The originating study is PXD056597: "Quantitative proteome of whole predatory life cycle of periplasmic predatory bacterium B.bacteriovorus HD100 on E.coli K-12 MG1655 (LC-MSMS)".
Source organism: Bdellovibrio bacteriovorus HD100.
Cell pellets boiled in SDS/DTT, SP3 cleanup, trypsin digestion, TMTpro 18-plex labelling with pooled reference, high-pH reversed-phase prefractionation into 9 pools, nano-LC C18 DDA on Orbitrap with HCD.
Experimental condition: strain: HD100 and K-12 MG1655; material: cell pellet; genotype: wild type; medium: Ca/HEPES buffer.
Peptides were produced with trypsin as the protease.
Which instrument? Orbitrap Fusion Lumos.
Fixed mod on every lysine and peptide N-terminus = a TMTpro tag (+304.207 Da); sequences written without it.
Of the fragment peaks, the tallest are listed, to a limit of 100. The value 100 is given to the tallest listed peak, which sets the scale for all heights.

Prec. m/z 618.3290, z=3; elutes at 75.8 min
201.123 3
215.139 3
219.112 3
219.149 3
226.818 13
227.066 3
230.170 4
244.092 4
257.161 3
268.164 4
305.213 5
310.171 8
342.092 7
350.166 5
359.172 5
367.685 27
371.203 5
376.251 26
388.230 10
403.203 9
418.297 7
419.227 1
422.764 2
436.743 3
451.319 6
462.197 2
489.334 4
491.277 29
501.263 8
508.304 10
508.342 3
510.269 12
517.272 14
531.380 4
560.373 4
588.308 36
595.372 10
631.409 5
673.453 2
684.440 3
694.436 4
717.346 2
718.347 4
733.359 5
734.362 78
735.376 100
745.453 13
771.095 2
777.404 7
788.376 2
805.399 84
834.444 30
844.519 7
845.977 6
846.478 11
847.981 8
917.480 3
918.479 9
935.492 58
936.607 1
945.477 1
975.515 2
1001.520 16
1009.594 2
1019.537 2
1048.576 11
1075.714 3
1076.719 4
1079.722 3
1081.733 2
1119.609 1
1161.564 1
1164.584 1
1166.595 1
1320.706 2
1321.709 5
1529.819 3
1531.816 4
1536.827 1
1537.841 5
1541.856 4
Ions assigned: 201.123 -> int. TV | 215.139 -> int. IT | 219.112 -> int. FA | 244.092 -> int. DQ | 257.161 -> y2-NH3 | 305.213 -> whole tag | 371.203 -> y3-NH3 | 376.251 -> b1 | 388.230 -> y3 | 419.227 -> int. TVFA | 462.197 -> int. FAEN | 491.277 -> b2 | 517.272 -> y4 | 588.308 -> y5 | 718.347 -> y6-NH3 | 734.362 -> b4 | 735.376 -> y6 | 777.404 -> a5 | 788.376 -> b5-NH3 | 805.399 -> b5 | 834.444 -> y7 | 917.480 -> y8-H2O | 918.479 -> b6 | 935.492 -> y8 | 1001.520 -> b7-H2O | 1019.537 -> b7 | 1048.576 -> y9 | 1119.609 -> y10
Best candidate: ADQDAITVFAENVR [0.99]
PTMs: only the fixed ones | Calculated mass: 1851.9651 Da | Mass error: +0.0 ppm | Intensity explained: 67% | Bond coverage: 10 of 13 | Protein: S1 motif domain-containing protein (Bd0954, Q6MPA5) | Position in protein: 303-316 | Order taken from the database: Q3-D4, N12-R14